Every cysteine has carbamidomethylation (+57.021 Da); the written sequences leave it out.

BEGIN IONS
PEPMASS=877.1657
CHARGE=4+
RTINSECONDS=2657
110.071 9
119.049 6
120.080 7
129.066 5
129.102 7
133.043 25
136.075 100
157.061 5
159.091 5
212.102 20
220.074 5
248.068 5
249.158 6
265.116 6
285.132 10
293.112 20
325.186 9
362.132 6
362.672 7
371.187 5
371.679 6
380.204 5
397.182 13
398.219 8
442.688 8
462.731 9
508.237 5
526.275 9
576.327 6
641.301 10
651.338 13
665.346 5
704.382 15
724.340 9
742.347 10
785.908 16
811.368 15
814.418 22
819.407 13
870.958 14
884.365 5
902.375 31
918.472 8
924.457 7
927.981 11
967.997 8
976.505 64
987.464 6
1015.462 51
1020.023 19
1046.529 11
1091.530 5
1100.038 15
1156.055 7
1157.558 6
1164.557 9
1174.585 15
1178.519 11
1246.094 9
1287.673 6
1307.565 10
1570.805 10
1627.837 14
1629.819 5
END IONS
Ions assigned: y4 576.327, y5 704.382, y6 819.407, y7 918.472, y8 1046.529, y9 1174.585, y10 1287.673, y12 1570.805, y12^2+ 785.908, y13 1627.837, y13^2+ 814.418, y14^2+ 870.958, y15^2+ 927.981, y16^2+ 976.505, y16^3+ 651.338, y17^2+ 1020.023, y18^2+ 1100.038, y19^2+ 1164.557, y20^2+ 1246.094, b2 285.132, b3 398.219, b4 526.275, b5 641.301, b6 742.347, b6^2+ 371.679, b7 902.375, b8 1015.462, b8^2+ 508.237, b9 1178.519, b10 1307.565, y1-H2O 129.102, y9-NH3 1157.558, y16-NH3^2+ 967.997, y18-NH3^2+ 1091.530, y19-NH3^2+ 1156.055, b3-H2O 380.204, b6-H2O 724.340, b6-H2O^2+ 362.672, b7-H2O 884.365, b7-H2O^2+ 442.688, a8 987.464, int PN 212.102, int CS-CO 220.074, int CS 248.068, int YE-CO 265.116, int YE 293.112, int PNL 325.186, Imm-H 110.071, Imm-F 120.080, Imm-C(cam) 133.043, Imm-Y 136.075, Imm-W 159.091
Candidate: HFIQDTCLYECSPNLGPWIQQVDQSWRK
Chance of being right: 0.70
Could also be: HFIQDTCLYECSPNLGPWIQQVN[Deamidated]QSWRK, 0.20
Neutral mass: 3504.634 Da

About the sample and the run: Source species: Homo sapiens. Sample details: material: urine; clinical group: healthy; extract: protein fraction (ultrafiltration retentate, digested); fraction: fraction 7-9; method: LC-MS/MS, Q Exactive. Acquired with HCD fragmentation.